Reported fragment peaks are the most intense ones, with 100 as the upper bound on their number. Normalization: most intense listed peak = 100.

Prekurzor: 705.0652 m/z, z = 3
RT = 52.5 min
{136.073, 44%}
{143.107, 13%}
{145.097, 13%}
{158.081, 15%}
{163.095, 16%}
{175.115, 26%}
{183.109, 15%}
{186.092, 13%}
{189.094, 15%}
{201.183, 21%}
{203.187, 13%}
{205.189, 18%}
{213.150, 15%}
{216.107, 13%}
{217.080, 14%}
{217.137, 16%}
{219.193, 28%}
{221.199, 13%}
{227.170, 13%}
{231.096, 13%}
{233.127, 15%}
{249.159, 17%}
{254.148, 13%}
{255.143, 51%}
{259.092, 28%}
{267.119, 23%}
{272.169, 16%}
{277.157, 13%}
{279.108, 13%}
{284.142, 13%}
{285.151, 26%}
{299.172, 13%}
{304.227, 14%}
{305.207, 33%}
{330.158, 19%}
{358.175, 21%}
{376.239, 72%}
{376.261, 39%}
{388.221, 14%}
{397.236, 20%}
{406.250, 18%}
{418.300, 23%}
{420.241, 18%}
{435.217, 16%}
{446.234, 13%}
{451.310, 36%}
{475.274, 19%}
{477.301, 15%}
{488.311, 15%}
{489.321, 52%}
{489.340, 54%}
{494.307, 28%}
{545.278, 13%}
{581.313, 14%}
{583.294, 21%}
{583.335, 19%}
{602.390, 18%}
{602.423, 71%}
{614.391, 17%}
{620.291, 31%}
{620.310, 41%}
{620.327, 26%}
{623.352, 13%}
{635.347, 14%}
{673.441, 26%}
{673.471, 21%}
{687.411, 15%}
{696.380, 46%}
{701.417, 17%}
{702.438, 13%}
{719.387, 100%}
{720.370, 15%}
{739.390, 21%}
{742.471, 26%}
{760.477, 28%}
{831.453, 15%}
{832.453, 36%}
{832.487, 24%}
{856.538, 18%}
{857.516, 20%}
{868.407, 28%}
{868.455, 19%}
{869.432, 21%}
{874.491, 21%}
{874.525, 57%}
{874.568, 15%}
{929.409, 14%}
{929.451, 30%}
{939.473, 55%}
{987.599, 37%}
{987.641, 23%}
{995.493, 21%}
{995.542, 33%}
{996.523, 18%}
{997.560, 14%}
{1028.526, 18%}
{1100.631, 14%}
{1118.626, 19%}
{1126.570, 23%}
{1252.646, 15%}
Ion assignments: 175.115 is y1+ | 272.169 is y2+ | 620.310 is y5+ | 719.387 is y6+ | 832.453 is y7+ | 995.542 is y8+ | 1126.570 is y9+ | 620.327 is y10++ | 489.340 is b2+ | 602.423 is b3+ | 673.441 is b4+ | 760.477 is b5+ | 874.525 is b6+ | 987.599 is b7+ | 1118.626 is b8+ | 255.143 is y2-NH3+ | 545.278 is y4-H2O+ | 742.471 is b5-H2O+ | 857.516 is b6-NH3+ | 1100.631 is b8-H2O+ | 136.073 is Imm-Y
Peptide: [+304.2054]-AIIASNIMYIVGQYPR (secure, 99%)
Molecular formula: C90[13C]7H157N24[15N]O25S
Mass error: +1.4 ppm
Share of listed intensity explained: 32%
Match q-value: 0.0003
Species: Felis catus
Order not shown by the fragments: A1-I2, G12-Y14

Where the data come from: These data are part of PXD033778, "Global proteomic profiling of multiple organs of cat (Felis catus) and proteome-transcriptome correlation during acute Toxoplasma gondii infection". Source organism: Felis catus. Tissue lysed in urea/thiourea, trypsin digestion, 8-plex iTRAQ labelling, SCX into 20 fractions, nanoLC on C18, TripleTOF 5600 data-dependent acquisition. The sample: time: 7 days post-infection. Digest: trypsin. The instrument used was TripleTOF 5600.